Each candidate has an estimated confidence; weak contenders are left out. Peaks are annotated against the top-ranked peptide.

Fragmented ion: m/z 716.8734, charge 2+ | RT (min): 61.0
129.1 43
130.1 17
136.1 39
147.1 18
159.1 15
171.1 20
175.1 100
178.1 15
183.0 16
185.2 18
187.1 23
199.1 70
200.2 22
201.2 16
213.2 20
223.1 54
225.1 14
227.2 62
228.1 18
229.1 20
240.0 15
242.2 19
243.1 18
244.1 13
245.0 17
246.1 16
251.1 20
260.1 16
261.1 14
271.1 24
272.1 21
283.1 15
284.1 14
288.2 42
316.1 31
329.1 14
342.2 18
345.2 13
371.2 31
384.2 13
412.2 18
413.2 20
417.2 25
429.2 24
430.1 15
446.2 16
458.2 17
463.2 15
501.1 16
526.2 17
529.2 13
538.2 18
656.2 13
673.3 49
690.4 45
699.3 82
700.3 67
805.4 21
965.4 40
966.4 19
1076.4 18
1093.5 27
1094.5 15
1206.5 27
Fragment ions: 175.1 y1 +R, 463.2 y3 +C[+57.0215]K, 690.4 y5 +NL, 805.4 y6 +D, 965.4 y7 +C[+57.0215], 1093.5 y8 +Q, 1206.5 y9 +L, 227.2 b2 +IL, 446.2 y3-NH3, 673.3 y5-NH3, 199.1 a2, 966.4 y7 iso1, 1094.5 y8 iso1
Assignment: ILLQC[+57.0215]DNLC[+57.0215]KR - 0.99
Modified residues: carbamidomethylation on C5 and carbamidomethylation on C9; Elemental formula: C59H105N19O18S2; Calculated mass: 1431.7326 Da; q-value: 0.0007; Protein match: Lipoprotein-releasing system ATP-binding protein LolD (lolD, Q8X8E3); Residues: 4-14; Species: Escherichia coli; Neutral mass: 1431.732 Da; Stretches of unproven order: N7-L8, C9-K10

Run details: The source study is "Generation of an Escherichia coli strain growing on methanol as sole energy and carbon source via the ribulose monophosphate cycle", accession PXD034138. Species of origin: Escherichia coli. Experimental condition: material: cells. Proteins were subjected to digestion with trypsin. The mass spectrometer was Orbitrap Fusion Lumos. Fragment tolerance: 0.5 m/z.